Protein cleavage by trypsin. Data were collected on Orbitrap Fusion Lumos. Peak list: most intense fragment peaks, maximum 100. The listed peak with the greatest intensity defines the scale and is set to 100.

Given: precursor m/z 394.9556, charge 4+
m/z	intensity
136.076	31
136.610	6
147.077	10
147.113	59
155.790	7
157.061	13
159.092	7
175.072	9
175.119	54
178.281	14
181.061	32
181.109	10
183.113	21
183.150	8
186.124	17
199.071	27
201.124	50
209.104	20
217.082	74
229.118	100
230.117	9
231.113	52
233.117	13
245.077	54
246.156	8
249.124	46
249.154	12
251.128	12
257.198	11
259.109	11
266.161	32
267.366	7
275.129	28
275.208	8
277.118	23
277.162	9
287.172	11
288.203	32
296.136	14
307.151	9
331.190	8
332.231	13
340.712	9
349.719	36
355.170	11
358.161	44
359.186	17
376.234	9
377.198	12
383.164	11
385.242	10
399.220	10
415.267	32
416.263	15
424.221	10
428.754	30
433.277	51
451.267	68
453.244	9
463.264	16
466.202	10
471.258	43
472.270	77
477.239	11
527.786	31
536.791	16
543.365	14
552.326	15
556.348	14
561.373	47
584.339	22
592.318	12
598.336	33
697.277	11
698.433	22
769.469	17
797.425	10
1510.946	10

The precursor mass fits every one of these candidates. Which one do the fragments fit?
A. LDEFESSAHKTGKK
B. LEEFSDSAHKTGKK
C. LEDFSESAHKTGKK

A
Looking at matched b and y ions, we get 14 for A, 10 for B and 12 for C.

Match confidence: 99%
Identified fragments: [(147.11, "y1"), (201.12, "a2"), (229.12, "b2"), (257.20, "y2-H2O"), (275.21, "y2"), (287.17, "internal KTG"), (296.14, "internal SAH"), (332.23, "y3"), (340.71, "y6-H2O 2+"), (349.72, "y6 2+"), (358.16, "b3"), (376.23, "y7-H2O 2+"), (385.24, "y7 2+"), (415.27, "y4-H2O"), (428.75, "y8 2+"), (433.28, "y4"), (463.26, "y9-H2O 2+"), (472.27, "y9 2+"), (527.79, "y10-H2O 2+"), (536.79, "y10 2+"), (543.37, "y5-H2O"), (561.37, "y5"), (698.43, "y6"), (769.47, "y7")]